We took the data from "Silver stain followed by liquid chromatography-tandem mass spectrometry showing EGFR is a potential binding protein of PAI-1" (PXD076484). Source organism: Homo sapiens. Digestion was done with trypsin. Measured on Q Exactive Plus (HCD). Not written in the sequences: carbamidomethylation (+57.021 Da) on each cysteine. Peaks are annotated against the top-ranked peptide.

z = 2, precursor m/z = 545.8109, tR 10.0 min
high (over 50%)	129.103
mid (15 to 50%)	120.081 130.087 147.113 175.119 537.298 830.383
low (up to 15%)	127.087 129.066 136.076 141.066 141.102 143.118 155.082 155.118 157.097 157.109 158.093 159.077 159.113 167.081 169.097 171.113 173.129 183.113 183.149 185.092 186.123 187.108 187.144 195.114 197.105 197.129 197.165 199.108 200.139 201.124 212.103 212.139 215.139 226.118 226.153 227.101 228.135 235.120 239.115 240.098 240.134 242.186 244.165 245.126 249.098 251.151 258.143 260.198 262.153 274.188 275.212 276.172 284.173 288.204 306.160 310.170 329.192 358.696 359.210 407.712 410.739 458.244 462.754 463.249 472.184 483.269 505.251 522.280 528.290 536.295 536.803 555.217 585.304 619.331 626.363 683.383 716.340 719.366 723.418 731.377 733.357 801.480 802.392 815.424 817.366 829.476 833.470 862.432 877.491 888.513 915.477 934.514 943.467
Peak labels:
| m/z | ion |
|---|---|
| 175.119 | y1 +R |
| 262.153 | y2 +S |
| 626.363 | y6 |
| 723.418 | y7 +P |
| 410.739 | y8^2 +P |
| 877.491 | y9 +G |
| 934.514 | y10 +G |
| 522.280 | b6 |
| 619.331 | b7 +P |
| 310.170 | b7^2 |
| 358.696 | b8^2 +P |
| 829.476 | b9 +I |
| 157.109 | y1-H2O |
| 158.093 | y1-NH3 |
| 245.126 | y2-NH3 |
| 276.172 | y5-H2O^2 |
| 197.105 | b2-NH3 |
| 505.251 | b6-NH3 |
| 801.480 | a9 |
| 536.803 | precursor-H2O^2 |
| 537.298 | precursor-NH3^2 |
| 212.103 | internal GGP |
Possible peptides:
* RGGPPGPPISR [high]
Elemental formula: C47H79N17O13
Calculated mass: 1089.6043 Da
Precursor neutral mass: 1089.607 Da